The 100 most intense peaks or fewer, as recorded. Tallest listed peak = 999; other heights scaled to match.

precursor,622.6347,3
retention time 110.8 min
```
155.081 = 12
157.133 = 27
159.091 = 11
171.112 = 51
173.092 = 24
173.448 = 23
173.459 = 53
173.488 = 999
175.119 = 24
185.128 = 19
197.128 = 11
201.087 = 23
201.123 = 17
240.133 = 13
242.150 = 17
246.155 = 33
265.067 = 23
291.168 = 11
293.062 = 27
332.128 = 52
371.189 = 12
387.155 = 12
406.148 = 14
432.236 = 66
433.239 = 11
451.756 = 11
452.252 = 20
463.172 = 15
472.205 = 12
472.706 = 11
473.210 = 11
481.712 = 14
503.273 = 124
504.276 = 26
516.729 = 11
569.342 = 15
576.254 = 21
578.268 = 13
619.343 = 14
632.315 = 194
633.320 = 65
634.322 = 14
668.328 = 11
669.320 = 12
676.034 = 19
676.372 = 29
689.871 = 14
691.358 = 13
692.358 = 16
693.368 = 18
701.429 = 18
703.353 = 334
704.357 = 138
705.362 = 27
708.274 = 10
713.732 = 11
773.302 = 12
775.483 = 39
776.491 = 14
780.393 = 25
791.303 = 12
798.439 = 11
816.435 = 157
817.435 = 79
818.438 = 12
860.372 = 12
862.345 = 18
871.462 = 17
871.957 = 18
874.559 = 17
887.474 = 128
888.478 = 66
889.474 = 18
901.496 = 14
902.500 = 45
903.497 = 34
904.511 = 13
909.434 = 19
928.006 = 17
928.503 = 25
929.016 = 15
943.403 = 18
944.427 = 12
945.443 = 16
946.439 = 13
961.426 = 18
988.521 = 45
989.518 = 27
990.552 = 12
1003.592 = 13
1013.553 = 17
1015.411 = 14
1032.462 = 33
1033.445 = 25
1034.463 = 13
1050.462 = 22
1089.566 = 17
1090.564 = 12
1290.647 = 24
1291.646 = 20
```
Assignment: AVC(+58.01)MLSNTTAIAEAWAR
ID confidence: high, 99%
Modifications: carboxymethylation on C3
Formula: C79H128N22O26S2
Monoisotopic mass: 1864.8812 Da
Share of listed intensity explained: 51%
Bond coverage: 14 of 16
Assignments:
175.119	y1
246.155	y2
432.236	y3
503.273	y4
632.315	y5
703.353	y6
816.435	y7
887.474	y8
988.521	y9
1089.566	y10
1290.647	y12
171.112	b2
332.128	b3
463.172	b4
576.254	b5
1050.462	b10
693.368	y13-H2O++
860.372	b8-H2O
155.081	TA-H2O internal
157.133	AI-CO internal
173.092	TA internal
185.128	AI internal
201.087	AE internal
201.123	LS internal
265.067	C(+58.01)M-CO internal
293.062	C(+58.01)M internal
406.148	C(+58.01)ML internal
159.091	immonium W
433.239	y3 M+1
504.276	y4 M+1
633.320	y5 M+1
634.322	y5 M+2
704.357	y6 M+1
705.362	y6 M+2
817.435	y7 M+1
818.438	y7 M+2
888.478	y8 M+1
889.474	y8 M+2
989.518	y9 M+1
1090.564	y10 M+1
1291.646	y12 M+1

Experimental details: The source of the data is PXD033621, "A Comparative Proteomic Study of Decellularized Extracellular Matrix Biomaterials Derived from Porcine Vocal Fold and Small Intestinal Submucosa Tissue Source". Organism of origin: Sus scrofa. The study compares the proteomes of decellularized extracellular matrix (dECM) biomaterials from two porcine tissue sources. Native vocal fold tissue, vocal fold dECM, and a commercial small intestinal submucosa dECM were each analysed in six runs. Recorded for this sample: material: vocal fold; treatment: native (not decellularized). Protein cleavage by trypsin. The instrument used was Orbitrap Fusion.